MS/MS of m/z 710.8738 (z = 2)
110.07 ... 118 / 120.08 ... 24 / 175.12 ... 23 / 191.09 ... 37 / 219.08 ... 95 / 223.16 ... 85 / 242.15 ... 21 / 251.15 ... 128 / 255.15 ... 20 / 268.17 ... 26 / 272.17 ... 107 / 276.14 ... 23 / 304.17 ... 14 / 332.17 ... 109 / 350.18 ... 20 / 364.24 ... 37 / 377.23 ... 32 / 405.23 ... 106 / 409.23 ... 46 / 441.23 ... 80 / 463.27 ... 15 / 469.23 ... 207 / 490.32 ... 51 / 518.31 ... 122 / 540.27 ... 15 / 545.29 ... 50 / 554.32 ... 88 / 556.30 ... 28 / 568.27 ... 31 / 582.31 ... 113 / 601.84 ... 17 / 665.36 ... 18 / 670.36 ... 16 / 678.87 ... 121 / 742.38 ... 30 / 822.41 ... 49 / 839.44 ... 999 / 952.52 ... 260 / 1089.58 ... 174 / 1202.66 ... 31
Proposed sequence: M[Oxidation]ALHLPWFHPR - 99%
Elemental formula: C68H97N19O13S
Calculated monoisotopic mass: 1419.7234 Da
Matched intensity: 94%
Organism: Homo sapiens
Marked peaks: 175.12 is y(1), 272.17 is y(2), 409.23 is y(3), 556.30 is y(4), 742.38 is y(5), 839.44 is y(6), 952.52 is y(7), 1089.58 is y(8), 545.29 is y(8)^2, 1202.66 is y(9), 601.84 is y(9)^2, 219.08 is b(2), 332.17 is b(3), 469.23 is b(4), 582.31 is b(5), 255.15 is y(2)-NH3, 822.41 is y(6)-NH3, 268.17 is b(3)-CH4SO, 405.23 is b(4)-CH4SO, 518.31 is b(5)-CH4SO, 191.09 is a(2), 304.17 is a(3), 441.23 is a(4), 554.32 is a(5), 678.87 is parent-CH4SO^2, 223.16 is internal LH-CO, 251.15 is internal LH, 364.24 is internal LHL, 568.27 is internal PWFH, 110.07 is imm. H, 120.08 is imm. F

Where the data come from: Sample source (organism): Homo sapiens. Cleaved with trypsin. Fragmentation type: HCD.